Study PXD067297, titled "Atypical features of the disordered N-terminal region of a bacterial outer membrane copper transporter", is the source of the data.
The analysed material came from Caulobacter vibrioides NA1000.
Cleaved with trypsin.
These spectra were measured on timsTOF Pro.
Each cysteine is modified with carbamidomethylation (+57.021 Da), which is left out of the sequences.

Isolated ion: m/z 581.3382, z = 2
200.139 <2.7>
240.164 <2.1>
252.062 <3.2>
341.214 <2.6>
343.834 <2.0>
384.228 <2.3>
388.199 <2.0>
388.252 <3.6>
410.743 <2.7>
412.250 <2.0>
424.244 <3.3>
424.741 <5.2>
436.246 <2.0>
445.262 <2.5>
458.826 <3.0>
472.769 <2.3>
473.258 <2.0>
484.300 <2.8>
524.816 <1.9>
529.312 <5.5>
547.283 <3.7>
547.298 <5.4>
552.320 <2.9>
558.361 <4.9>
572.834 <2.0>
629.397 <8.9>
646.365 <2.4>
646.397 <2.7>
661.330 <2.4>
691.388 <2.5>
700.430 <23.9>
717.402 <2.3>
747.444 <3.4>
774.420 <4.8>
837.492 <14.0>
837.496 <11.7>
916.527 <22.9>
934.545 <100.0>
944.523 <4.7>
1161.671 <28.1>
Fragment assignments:
388.252,y4
558.361,y6 +GL
629.397,y7 +A
700.430,y8 +A
837.496,y9 +H
934.545,y10 +P
661.330,b7
774.420,b8 +L
944.523,b10 +VA
472.769,b10++
410.743,y9-NH3++
200.139,a2
916.527,a10
572.834,precursor-NH3++
1161.671,precursor
341.214,AGLV internal
547.298,PHAAGL internal
Putative peptide: NIPHAAGLVAAK - very high, 99%
Calculated monoisotopic mass: 1160.6666 Da | Explained intensity: 75% | Bonds covered: 8 of 11 | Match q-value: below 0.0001 | Observed mass: 1160.662 Da | Order taken from the database: N1-I2, V9-A10, A11-K12